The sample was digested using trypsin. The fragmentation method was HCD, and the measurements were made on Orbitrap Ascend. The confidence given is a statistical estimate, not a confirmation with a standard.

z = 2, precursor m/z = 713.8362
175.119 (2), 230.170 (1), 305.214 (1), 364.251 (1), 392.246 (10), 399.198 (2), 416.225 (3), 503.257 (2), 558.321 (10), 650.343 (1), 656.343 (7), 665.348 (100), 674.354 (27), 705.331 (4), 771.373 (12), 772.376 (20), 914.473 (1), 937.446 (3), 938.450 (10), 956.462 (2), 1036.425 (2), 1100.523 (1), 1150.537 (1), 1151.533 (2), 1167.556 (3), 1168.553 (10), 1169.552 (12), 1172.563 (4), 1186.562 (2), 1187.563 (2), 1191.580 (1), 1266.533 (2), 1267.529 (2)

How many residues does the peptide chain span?
11 residues long.

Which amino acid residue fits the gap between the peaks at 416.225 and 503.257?
It works out to 87.032, which fits serine (S) (residue mass 87.032).

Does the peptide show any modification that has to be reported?
Yes, the peptide carries a TMTpro tag on the N-terminus and phosphorylation on S3.

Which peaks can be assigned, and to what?
y1 at 175.12; cleaved tag at 305.21; a1 at 364.25; b1 at 392.25; y4-NH3 at 399.20; y4 at 416.23; y5 at 503.26; b3-H3PO4 at 558.32; y8 at 771.37; y10-H3PO4 at 937.45

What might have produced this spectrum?
(tmtpro)-SPS(ph)PGNSPSGR
Est. probability: 99%